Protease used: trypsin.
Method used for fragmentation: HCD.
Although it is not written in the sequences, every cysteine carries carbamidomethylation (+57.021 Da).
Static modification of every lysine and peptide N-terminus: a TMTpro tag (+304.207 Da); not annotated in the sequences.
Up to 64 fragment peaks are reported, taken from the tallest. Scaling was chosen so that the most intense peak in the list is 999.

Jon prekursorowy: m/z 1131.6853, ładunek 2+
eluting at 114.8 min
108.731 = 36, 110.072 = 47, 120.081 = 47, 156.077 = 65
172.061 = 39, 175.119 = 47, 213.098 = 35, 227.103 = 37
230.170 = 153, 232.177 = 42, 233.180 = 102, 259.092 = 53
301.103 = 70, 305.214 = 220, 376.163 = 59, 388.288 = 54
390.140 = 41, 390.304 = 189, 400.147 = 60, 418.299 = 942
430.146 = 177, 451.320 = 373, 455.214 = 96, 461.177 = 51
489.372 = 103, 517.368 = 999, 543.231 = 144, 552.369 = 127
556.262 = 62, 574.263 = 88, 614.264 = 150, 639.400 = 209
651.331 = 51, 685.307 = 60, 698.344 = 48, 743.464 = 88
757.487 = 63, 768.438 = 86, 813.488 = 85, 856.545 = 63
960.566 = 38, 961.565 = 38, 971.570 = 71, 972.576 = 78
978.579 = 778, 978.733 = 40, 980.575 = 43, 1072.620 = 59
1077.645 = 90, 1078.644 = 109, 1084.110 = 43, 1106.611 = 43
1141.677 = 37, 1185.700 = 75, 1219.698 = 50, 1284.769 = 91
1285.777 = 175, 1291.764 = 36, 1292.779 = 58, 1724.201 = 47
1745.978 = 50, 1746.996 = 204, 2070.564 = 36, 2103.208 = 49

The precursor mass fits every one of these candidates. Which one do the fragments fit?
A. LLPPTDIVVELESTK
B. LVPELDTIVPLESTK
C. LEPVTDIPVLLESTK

The answer is B. Ion types: b and y; matched: 5 for A, 16 for B and 7 for C.

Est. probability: 90%
Fragment annotation:
517.368,b2
418.299,b1
978.579,y6
451.320,y1
305.214,intact tag
639.400,y3
390.304,a1
552.369,y2
1078.644,y7 iso1
489.372,a2
455.214,internal-PELD
1284.769,b9
1077.645,y7
743.464,b4
768.438,y4
972.576,b6 iso1
1185.700,b8
971.570,b6
856.545,b5
556.262,internal-PELDT
1072.620,b7
1745.978,y13
961.565,y6-H2O iso1
960.566,y6-H2O
227.103,internal-PE
1291.764,y9